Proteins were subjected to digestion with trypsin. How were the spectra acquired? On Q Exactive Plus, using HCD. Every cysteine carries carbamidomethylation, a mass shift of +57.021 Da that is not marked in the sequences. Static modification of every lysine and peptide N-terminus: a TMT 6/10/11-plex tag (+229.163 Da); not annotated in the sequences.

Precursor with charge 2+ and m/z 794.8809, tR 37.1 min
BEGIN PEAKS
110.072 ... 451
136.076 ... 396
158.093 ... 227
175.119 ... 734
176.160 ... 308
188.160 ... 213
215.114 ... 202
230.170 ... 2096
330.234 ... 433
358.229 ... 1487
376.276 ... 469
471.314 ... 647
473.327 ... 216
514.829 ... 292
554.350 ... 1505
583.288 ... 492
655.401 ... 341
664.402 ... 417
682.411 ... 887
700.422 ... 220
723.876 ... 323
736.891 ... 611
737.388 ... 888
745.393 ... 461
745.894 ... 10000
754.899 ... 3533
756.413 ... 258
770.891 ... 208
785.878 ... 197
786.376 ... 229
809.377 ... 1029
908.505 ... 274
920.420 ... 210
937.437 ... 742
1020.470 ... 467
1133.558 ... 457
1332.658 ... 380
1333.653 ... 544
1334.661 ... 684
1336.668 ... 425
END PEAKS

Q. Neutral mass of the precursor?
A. The value is 1587.747 Da, the product of (m/z − 1.00728) and 2.

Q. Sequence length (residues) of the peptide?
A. Residues: 11.

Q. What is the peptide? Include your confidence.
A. QLT[+79.9663]QPETSYGR
Assignment confidence: 0.99

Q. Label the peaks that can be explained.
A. y1 +R 175.119, y5 583.288, y7 +PE 809.377, y8 +Q 937.437, b1 +Q 358.229, b2 +L 471.314, y1-NH3 158.093, y2-NH3 215.114, y8-NH3 920.420, y9-H3PO4 1020.470, y10-H3PO4 1133.558, b3-H3PO4 554.350, b4-H3PO4 682.411, b6-H3PO4 908.505, a1 330.234, parent-H3PO4 2+ 745.894, parent-H2O 2+ 785.878, parent-NH3 2+ 786.376, imm Y 136.076, whole tag 230.170

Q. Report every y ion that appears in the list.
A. y1, y5, y7 and y8.

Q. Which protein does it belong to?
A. Drebrin-like protein (Dbnl, Q62418), residues 297 to 307.

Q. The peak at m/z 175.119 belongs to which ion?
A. m/z 175.119 is identified as y1, representing the last residue (R), charge 1+.